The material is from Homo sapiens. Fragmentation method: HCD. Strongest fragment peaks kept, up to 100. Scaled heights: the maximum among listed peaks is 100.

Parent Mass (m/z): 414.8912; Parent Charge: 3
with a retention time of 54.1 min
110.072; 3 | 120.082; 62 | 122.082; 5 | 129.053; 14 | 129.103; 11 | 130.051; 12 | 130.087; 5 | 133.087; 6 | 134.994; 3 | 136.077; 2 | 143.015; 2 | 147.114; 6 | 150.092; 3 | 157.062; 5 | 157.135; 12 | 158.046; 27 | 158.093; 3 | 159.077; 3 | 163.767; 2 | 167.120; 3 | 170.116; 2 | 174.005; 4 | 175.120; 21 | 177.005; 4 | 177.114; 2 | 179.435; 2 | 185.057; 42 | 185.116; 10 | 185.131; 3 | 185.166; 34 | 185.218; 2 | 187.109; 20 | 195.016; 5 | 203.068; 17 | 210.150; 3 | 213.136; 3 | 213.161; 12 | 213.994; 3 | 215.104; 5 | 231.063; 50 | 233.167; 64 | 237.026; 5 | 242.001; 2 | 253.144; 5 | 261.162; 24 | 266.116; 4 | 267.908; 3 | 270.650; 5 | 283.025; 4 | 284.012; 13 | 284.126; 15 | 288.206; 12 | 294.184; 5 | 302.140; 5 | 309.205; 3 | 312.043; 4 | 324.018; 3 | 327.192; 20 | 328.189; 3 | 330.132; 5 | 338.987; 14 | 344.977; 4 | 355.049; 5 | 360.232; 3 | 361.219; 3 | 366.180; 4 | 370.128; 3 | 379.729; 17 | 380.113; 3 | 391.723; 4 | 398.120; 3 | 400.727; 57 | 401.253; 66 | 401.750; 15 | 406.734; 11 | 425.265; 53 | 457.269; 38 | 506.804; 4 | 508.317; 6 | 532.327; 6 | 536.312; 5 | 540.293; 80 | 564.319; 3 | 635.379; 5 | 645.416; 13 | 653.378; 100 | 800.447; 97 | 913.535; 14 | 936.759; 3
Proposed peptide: N[Deamidated]DVLFLDHIR 0.99
Modifications: deamidation on N1
Matched intensity: 65%
Bond coverage: 9 of 9
Residues whose order the peaks leave open: none
Peaks accounted for:
ion	m/z
immonium H	110.072
immonium F	120.082
y_1-NH3	158.093
y_1	175.120
internal VL-CO	185.166
internal DV-CO	187.109
a_2	203.068
y_3++	213.136
internal VL	213.161
internal DV	215.104
b_2	231.063
internal LF-CO	233.167
internal LF	261.162
y_4++	270.650
y_2	288.206
a_3	302.140
y_5++	327.192
internal DVL	328.189
b_3	330.132
internal VLF	360.232
internal LDH	366.180
y_6-H2O++	391.723
y_6++	400.727
y_3	425.265
y_7++	457.269
y_8++	506.804
y_4	540.293
y_9++	564.319
y_5	653.378
y_6	800.447
y_7	913.535